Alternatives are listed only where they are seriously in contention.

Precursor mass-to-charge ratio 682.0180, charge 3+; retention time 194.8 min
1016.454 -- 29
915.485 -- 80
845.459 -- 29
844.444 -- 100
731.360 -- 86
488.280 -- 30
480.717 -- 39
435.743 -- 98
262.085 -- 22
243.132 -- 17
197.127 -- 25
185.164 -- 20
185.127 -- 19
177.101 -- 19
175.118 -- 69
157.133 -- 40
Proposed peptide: NM[Oxidation]LEIAEAAGLALNEIAER (90%)
PTMs: oxidation on M2
Formula: C86H146N24O31S
Matched intensity: 64%
Bonds covered: 6 of 18
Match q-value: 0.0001
From protein: Probable chemotaxis transducer (PA1608, Q9I3B3)
Position in protein: 454-472
Species: Pseudomonas aeruginosa
Neutral mass: 2043.032 Da
Peak identities: 157.133 -> internal IA-CO; 175.118 -> y1; 185.127 -> internal IA; 243.132 -> internal LE; 262.085 -> b2; 488.280 -> y4; 731.360 -> y6; 844.444 -> y7; 915.485 -> y8

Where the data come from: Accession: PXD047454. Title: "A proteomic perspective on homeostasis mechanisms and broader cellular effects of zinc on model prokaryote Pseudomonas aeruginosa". Species sampled: Pseudomonas aeruginosa PAO1. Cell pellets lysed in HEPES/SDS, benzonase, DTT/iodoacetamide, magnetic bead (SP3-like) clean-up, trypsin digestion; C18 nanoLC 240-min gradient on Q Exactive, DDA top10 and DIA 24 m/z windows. Conditions of this sample: material: cells; medium: M9 minimal medium; time: 16 h (mid-log phase). enzyme=trypsin. These spectra were measured on Q Exactive.